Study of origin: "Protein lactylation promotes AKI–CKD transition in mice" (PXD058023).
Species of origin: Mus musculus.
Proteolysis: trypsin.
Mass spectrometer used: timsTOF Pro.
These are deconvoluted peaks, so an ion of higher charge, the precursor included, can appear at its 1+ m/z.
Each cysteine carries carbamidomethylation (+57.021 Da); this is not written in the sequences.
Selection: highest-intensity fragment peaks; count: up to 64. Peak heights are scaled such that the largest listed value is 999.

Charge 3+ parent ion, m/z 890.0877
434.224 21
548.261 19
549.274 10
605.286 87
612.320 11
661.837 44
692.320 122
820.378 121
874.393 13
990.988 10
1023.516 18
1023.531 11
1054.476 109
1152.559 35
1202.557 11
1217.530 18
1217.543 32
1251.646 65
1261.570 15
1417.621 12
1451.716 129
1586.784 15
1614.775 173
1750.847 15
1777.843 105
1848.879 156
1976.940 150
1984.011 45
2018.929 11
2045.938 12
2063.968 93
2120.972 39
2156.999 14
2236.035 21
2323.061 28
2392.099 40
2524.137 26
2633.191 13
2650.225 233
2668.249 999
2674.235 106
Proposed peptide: QHVFPAEK[hydroxyisobutyryl]EVAEYYAQSGNSAEK
Reliability: 0.90
Other possibilities: n/a
Chemical formula: C118H174N30O41
Precursor mass error: -1.5 ppm
Explained intensity: 81%
Cleavages seen: 14 of 22
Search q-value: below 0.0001
Protein: Acyl-CoA dehydrogenase family member 11 (Acad11, Q80XL6)
Measured neutral mass: 2667.241 Da
Residues the ladder does not order: Q1-F4, P5-K8, S20-E22
Peak identities:
- y4, 434.224
- y5, 548.261
- y6, 605.286
- y7, 692.320
- y8, 820.378
- y10, 1054.476
- y11, 1217.543
- y13, 1417.621
- y19, 2156.999
- b8, 1023.531
- b9, 1152.559
- b10, 1251.646
- b11²⁺, 661.837
- b12, 1451.716
- b13, 1614.775
- b14, 1777.843
- b15, 1848.879
- b16, 1976.940
- b17, 2063.968
- b18, 2120.972
- b22²⁺, 1261.570
- y9-NH3, 874.393
- b17-H2O, 2045.938
- a13, 1586.784
- precursor, 2668.249